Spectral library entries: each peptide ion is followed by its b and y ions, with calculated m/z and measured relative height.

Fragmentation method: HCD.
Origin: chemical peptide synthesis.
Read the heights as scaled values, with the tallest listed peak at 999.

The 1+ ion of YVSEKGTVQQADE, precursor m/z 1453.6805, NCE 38
263.139 999 b_2
350.171 539 b_3
479.214 188 b_4
607.309 111 b_5
664.330 365 b_6
765.378 264 b_7
864.446 129 b_8

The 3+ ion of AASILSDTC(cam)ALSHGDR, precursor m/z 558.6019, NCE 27
143.081 114 b_2
175.119 35 y_1
230.114 88 b_3
286.133 12 y_5^2
343.198 57 b_4
347.167 42 y_3
456.282 19 b_5
458.209 26 y_8^2
484.226 41 y_4
508.733 97 y_9^2
566.246 112 y_10^2
571.258 104 y_5
609.762 668 y_11^2
666.304 999 y_12^2
684.342 58 y_6
722.846 137 y_13^2
750.343 11 b_15^2
755.379 46 y_7
766.362 343 y_14^2
801.881 32 y_15^2
915.410 39 y_8
1016.458 21 y_9
1131.485 26 y_10
1218.517 46 y_11
1331.601 13 y_12

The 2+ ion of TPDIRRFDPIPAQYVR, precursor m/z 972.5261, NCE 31
175.119 51 y_1
565.309 11 y_4
583.320 26 b_5
681.370 25 y_11^2
733.399 41 y_6
739.421 20 b_6
759.420 16 y_12^2
815.962 541 y_13^2
873.476 114 y_14^2
885.470 63 b_15^2
886.489 21 b_7
922.002 29 y_15^2
943.536 999 y_8
1001.516 388 b_8
1058.563 21 y_9
1205.631 28 y_10
1361.732 22 y_11

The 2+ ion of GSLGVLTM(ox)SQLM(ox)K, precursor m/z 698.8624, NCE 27
145.061 17 b_2
147.113 77 y_1
258.145 46 b_3
294.148 127 y_2
315.166 279 b_4
407.232 104 y_3
414.235 227 b_5
435.707 44 y_7^2
492.249 110 y_8^2
527.319 74 b_6
535.291 59 y_4
541.783 39 y_9^2
570.294 65 y_10^2
622.323 179 y_5
626.836 121 y_11^2
628.366 29 b_7
670.352 44 y_12^2
769.358 217 y_6
775.402 20 b_8
862.434 6 b_9
870.406 732 y_7
983.490 999 y_8
990.492 23 b_10
1082.558 142 y_9
1103.577 27 b_11
1139.580 285 y_10
1250.612 16 b_12
1252.664 7 y_11

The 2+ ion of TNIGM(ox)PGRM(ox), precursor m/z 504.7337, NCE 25
166.053 43 y_1
216.098 965 b_2
312.136 20 y_5^2
322.154 13 y_2
329.182 164 b_3
340.646 12 y_6^2
379.176 20 y_3
386.203 74 b_4
397.188 180 y_7^2
422.211 14 b_8^2
454.210 50 y_8^2
476.229 895 y_4
533.239 127 b_5
623.264 134 y_5
680.285 999 y_6
793.370 437 y_7
843.414 38 b_8
907.412 14 y_8

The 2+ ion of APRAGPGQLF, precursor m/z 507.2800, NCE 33
166.086 279 y_1
169.097 10 b_2
275.658 20 b_6^2
279.170 177 y_2
304.169 59 b_7^2
325.198 37 b_3
368.198 260 b_8^2
396.235 23 b_4
424.741 44 b_9^2
453.257 84 b_5
471.761 6 y_9^2
550.310 11 b_6
561.303 12 y_5
607.331 184 b_7
735.390 999 b_8
845.463 18 y_8
848.474 118 b_9
942.516 6 y_9

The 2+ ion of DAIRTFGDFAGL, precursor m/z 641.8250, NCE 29
132.102 407 y_1
187.071 80 b_2
189.123 970 y_2
260.160 202 y_3
300.155 33 b_3
381.201 11 b_7^2
407.229 42 y_4
438.714 124 b_8^2
456.257 77 b_4
512.248 138 b_9^2
522.256 7 y_5
547.767 54 b_10^2
557.304 52 b_5
579.277 8 y_6
704.373 116 b_6
726.346 9 y_7
761.394 82 b_7
827.393 8 y_8
876.421 999 b_8
983.495 67 y_9
1023.489 728 b_9
1094.526 769 b_10
1096.579 27 y_10
1151.548 369 b_11

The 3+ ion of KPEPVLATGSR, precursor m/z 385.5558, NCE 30
175.119 220 y_1
210.614 63 y_4^2
226.155 159 b_2
319.172 505 y_3
355.198 293 b_3
420.220 844 y_4
452.250 266 b_4
491.257 765 y_5
551.319 999 b_5
604.341 156 y_6
664.403 357 b_6
735.440 118 b_7

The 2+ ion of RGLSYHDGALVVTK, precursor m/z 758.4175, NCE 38
147.113 121 y_1
248.160 115 y_2
347.229 52 y_3
415.201 123 b_7^2
443.712 500 b_8^2
446.297 21 y_4
479.230 999 b_9^2
535.773 277 b_10^2
577.309 61 b_5
585.307 46 b_11^2
714.368 28 b_6
829.395 112 b_7
957.454 55 b_9
1070.538 73 b_10
1169.606 49 b_11
1268.675 24 b_12

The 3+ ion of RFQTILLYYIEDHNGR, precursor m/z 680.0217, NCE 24
175.119 62 y_1
232.140 63 y_2
242.125 163 y_4^2
299.638 104 y_5^2
323.687 79 b_5^2
346.183 177 y_3
364.160 110 y_6^2
380.229 229 b_6^2
420.702 352 y_7^2
436.771 341 b_7^2
483.242 284 y_4
502.233 399 y_8^2
518.303 327 b_8^2
533.283 59 b_4
583.765 386 y_9^2
598.269 413 y_5
599.835 174 b_9^2
640.307 120 y_10^2
646.367 255 b_5
656.377 69 b_10^2
727.312 999 y_6
759.451 568 b_6
840.396 663 y_7
846.941 78 b_13^2
872.535 867 b_7
903.962 50 b_14^2
932.473 42 b_15^2
1003.459 508 y_8
1035.599 654 b_8
1166.522 253 y_9
1198.662 292 b_9
1279.607 60 y_10
1311.746 28 b_10
1440.789 36 b_11
1555.816 41 b_12

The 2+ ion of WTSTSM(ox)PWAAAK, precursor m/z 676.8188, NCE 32
147.113 188 y_1
218.150 221 y_2
288.134 365 b_2
289.187 268 y_3
322.182 15 y_6^2
360.224 308 y_4
375.166 20 b_3
395.699 23 y_7^2
439.215 21 y_8^2
489.739 14 y_9^2
533.255 11 y_10^2
546.303 65 y_5
583.779 9 y_11^2
643.356 999 y_6
710.281 9 b_6
790.392 113 y_7
807.334 7 b_7
877.424 174 y_8
978.471 128 y_9
1065.503 441 y_10
1135.488 4 b_10
1166.551 158 y_11

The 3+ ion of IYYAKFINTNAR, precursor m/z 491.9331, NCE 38
175.119 230 y_1
246.156 39 y_2
277.155 73 b_2
360.199 56 y_3
440.218 13 b_3
461.247 135 y_4
482.272 169 y_8^2
517.791 48 y_9^2
575.290 470 y_5
599.322 28 y_10^2
680.854 22 y_11^2
688.374 667 y_6
786.419 12 b_6
835.442 999 y_7
963.537 183 y_8
1034.574 177 y_9
1197.637 11 y_10